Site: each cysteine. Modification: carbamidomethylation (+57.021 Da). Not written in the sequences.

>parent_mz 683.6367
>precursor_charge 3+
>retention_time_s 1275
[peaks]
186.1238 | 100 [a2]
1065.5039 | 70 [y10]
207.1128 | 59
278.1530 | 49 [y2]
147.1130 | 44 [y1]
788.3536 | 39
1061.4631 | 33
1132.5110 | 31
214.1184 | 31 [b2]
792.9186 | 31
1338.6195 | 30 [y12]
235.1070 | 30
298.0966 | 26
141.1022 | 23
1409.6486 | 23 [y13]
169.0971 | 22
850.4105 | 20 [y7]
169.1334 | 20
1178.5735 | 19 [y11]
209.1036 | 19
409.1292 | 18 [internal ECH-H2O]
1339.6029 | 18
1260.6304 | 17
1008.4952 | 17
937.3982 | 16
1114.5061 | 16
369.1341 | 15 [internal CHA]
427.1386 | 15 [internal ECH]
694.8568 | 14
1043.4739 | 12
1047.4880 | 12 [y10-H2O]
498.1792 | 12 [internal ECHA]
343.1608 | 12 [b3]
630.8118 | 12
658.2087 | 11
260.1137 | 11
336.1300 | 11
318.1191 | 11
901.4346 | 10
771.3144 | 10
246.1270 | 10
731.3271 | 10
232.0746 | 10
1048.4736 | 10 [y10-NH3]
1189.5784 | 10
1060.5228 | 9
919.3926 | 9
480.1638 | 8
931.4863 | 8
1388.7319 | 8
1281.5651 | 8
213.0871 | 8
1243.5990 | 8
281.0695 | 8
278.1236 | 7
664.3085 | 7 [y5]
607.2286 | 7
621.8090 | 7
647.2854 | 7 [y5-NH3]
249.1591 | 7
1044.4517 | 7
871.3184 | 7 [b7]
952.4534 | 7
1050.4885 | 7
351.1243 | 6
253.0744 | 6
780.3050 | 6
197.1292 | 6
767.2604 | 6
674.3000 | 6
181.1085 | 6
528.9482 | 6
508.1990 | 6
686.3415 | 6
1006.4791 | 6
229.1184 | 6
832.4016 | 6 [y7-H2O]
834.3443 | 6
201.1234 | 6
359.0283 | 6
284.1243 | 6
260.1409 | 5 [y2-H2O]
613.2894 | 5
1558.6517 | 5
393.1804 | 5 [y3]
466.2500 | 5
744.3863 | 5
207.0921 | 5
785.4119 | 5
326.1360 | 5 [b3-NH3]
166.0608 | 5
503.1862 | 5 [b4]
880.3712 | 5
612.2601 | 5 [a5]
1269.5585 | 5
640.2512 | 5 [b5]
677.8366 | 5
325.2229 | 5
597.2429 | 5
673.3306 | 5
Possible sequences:
1. NVECHACIGGTSVRDDMK (confident)
Mods: only the fixed ones
Precursor mass error: +0.4 ppm
Bond coverage: 12 of 17
Source protein: ATP-dependent RNA helicase eIF4A (MMYC01_208751, A0A175VR56)
Location: 120-137
Peptide ends: one end was not made by the enzyme

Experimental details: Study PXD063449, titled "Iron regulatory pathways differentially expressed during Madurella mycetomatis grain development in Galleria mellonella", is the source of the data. The sample was prepared from Madurella mycetomatis. The sample: strain: MM55; material: mycelia; treatment: iron limitation; time: 7 days; medium: iron-deplete yeast nitrogen base with glucose and glutamine, pH 6.5; extract: SDS lysate, FASP tryptic digest. Proteins were subjected to digestion with trypsin. The measurements used Q Exactive as the mass spectrometer and HCD for fragmentation.